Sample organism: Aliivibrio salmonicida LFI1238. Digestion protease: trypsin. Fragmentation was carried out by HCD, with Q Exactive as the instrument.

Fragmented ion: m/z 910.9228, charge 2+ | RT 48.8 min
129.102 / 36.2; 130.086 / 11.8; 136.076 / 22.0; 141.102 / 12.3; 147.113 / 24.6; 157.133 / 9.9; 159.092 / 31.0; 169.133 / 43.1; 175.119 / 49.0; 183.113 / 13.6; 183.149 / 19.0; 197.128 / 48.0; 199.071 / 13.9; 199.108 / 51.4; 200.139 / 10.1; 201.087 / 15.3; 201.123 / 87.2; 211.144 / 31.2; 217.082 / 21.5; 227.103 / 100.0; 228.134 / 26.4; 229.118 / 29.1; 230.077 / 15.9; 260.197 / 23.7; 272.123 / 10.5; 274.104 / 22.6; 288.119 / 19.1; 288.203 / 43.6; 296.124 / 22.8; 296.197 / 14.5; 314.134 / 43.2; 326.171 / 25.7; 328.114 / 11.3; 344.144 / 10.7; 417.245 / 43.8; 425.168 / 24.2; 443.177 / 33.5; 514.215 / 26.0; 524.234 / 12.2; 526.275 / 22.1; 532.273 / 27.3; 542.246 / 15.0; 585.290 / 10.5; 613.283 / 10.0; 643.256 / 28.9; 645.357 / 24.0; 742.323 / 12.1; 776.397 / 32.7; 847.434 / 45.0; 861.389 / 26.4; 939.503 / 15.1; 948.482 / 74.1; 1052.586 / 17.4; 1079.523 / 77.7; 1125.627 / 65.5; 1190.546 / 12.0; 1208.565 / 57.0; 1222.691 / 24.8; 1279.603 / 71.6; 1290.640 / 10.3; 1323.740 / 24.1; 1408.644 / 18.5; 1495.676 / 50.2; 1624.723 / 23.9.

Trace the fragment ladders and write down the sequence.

Precursor neutral mass is 1819.831 Da (m/z 910.9228, charge state 2+).

Starting from water plus a proton (19.018), the y series reads from the C-terminus:
y1 175.119: +156.101 = R
y2 288.203: +113.084 = L/I
y3 417.245: +129.042 = E
y4 532.273: +115.028 = D
y5 645.357: +113.084 = L/I
y6 776.397: +131.040 = M
y7 847.434: +71.037 = A
y8 948.482: +101.048 = T
y9 1079.523: +131.041 = M
y10 1208.565: +129.042 = E
y11 1279.603: +71.038 = A
y12 1408.644: +129.041 = E
y13 1495.676: +87.032 = S
y14 1624.723: +129.047 = E
MH+ minus the last y ion: 196.12 = maybe P + V; order not shown

b-ion ladder, read starting at the N-terminus, from a single proton (1.007):
b2 197.128: +196.121 = maybe P + V; order not shown
b3 326.171: +129.043 = E
b5 542.246: +216.075 = maybe D + T, or E + S; order not shown
b6 613.283: +71.037 = A
b7 742.323: +129.040 = E

Combined: <gap 196.121>ESEAEMTAMLDELR. These steps give only the mass of each gap. L = Leu or Ile.

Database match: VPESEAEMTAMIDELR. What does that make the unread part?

The gap of 196.121 is VP, calculated 196.121.
The whole peptide comes to 1819.833 Da, against 1819.831 measured.

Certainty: confident, 99%
Assigned peaks:
mz,ion
169.13,a2
175.12,y1
197.13,b2
199.07,int ES-H2O
199.11,int PE-CO
201.09,int EA
201.12,int ID-CO
217.08,int ES
227.10,int PE
229.12,int ID
288.12,int SEA
288.20,y2
296.12,int PES-H2O
314.13,int PES
326.17,b3
417.25,y3
443.18,int PESE
514.22,int PESEA
524.23,b5-H2O
532.27,y4
542.25,b5
585.29,a6
613.28,b6
643.26,int PESEAE
645.36,y5
742.32,b7
776.40,y6
847.43,y7
861.39,y15^2
948.48,y8
1079.52,y9
1190.55,y10-H2O
1208.57,y10
1279.60,y11
1408.64,y12
1495.68,y13
1624.72,y14